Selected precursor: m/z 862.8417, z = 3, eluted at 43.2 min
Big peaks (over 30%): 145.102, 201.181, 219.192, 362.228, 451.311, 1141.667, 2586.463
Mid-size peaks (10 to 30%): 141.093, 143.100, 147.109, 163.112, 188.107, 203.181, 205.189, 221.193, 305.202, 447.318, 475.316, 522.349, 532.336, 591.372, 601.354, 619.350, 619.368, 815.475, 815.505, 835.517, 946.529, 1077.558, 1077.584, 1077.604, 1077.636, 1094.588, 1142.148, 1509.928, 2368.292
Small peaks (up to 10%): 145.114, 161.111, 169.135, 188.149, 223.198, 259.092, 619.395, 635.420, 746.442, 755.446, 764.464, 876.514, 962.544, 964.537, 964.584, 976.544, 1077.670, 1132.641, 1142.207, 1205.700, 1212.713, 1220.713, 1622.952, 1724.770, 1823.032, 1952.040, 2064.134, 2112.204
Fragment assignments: 362.228 = b1+; 447.318 = a2+; 451.311 = y1+; 475.316 = b2+; 522.349 = y2+; 532.336 = b3+; 591.372 = a4+; 601.354 = b4-H2O+; 619.368 = b4+; 746.442 = b9-H2O++; 755.446 = b9++; 764.464 = y4+; 815.505 = b6+; 835.517 = y5+; 876.514 = b11++; 946.529 = y6-H2O+; 962.544 = b7+; 964.537 = y6+; 976.544 = b13++; 1077.584 = b8+; 1077.636 = y7+; 1509.928 = y8+; 1622.952 = b10+; 1823.032 = b12+; 2112.204 = y14+
Proposed peptides: {"(itraq8)-GLGSPVFDK(itraq8)LEAELAK(itraq8)": "probable", "(itraq8)-GIGSPVFDK(itraq8)LEAELAK(itraq8)": "outside chance"}
I/L variants: identical fragment masses.
Chemical formula: C97[13C]21H196N27[15N]3O33 | Calculated monoisotopic mass: 2585.5197 Da | Error: -6.3 ppm | Share of listed intensity explained: 36%

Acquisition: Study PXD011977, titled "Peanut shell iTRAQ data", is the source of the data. Source organism: Arachis hypogaea. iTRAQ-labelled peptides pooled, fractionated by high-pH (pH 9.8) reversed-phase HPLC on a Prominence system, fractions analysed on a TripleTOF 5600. Sample conditions: run type: fraction series; material: shell; extract: high-pH reversed-phase peptide fraction; itraq channels: mixed treatment conditions. The digest was prepared with trypsin. Instrument for these spectra: TripleTOF 5600.